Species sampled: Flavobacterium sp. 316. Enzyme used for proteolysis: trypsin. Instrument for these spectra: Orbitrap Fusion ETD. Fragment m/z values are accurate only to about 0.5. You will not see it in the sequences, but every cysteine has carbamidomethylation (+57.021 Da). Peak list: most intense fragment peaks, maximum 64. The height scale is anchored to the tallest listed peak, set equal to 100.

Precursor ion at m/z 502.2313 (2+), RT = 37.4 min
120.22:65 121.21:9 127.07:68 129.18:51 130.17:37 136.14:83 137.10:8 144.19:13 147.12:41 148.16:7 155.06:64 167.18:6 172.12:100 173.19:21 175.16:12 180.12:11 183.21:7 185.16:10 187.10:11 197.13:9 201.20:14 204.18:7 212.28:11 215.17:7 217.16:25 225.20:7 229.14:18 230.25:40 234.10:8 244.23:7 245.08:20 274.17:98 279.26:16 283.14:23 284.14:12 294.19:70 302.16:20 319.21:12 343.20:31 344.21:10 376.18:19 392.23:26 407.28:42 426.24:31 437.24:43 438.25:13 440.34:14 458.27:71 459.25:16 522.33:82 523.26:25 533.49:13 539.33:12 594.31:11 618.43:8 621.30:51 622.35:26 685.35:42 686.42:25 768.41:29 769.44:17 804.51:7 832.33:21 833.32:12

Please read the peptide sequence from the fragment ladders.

Precursor: m/z 502.2313; charge: 2+; neutral mass: 1002.448 Da.

Beginning at water plus a proton (19.018), read the y ions from the C-terminus:
y1 147.12: +128.10 = K/Q
y2 294.19: +147.07 = possibly F, or M(+15.99)
y3 407.28: +113.09 = L/I
y4 522.33: +115.05 = D
y5 685.35: +163.02 = Y
y6 832.33: +146.98 = F
Gap from the last y ion to MH+: 171.13 = a gap (could be G + N, in either order)

b series from the N-terminal end, starting value H+ (1.007):
b2 172.12: +171.11 = a gap (could be G + N, in either order)
b3 319.21: +147.09 = F

That gives {171.11}FYDL{147.07}(K/Q); these steps do not settle the rest. Any L could be I.

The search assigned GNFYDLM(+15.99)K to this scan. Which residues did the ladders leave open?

171.11: GN, 171.064 by calculation
147.07: M(+15.99), 147.035 by calculation
Its calculated mass is 1002.448 Da, and the precursor gives 1002.448.

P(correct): 99%
Assignments: 120.22 -> F immonium | 129.18 -> y1-H2O | 136.14 -> Y immonium | 144.19 -> a2 | 147.12 -> y1 | 155.06 -> b2-NH3 | 172.12 -> b2 | 294.19 -> y2 | 302.16 -> b3-NH3 | 319.21 -> b3 | 343.20 -> y5²⁺ | 407.28 -> y3 | 522.33 -> y4 | 523.26 -> y4 M+1 | 685.35 -> y5 | 832.33 -> y6 | 833.32 -> y6 M+1